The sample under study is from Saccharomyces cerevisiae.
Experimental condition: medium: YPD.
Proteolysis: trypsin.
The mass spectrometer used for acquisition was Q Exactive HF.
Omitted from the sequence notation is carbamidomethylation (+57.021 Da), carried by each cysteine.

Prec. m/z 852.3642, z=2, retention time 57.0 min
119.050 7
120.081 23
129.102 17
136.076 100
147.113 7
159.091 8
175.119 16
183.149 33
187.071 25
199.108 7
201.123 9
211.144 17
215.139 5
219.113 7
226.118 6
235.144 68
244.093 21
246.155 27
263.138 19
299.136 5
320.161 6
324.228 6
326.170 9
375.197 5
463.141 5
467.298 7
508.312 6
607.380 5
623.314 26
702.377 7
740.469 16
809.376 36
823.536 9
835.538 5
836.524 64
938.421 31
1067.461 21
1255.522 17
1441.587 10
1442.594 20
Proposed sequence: YVGEGMEEGEFTEAR
Estimated confidence: 0.99
Modifications: none
Calculated monoisotopic mass: 1702.7145 Da
Explained intensity: 61%
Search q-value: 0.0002
Specificity: one end was not made by the enzyme
Residues whose order the peaks leave open: Y1-V2, G5-M6, G9-E10, F11-T12
Peak labels: 120.081 imm. F; 136.076 imm. Y; 175.119 y1; 187.071 internal GE; 235.144 a2; 244.093 internal GEG; 246.155 y2; 263.138 b2; 320.161 b3; 375.197 y3; 623.314 y5; 809.376 y7; 938.421 y8; 1067.461 y9; 1255.522 y11; 1441.587 y13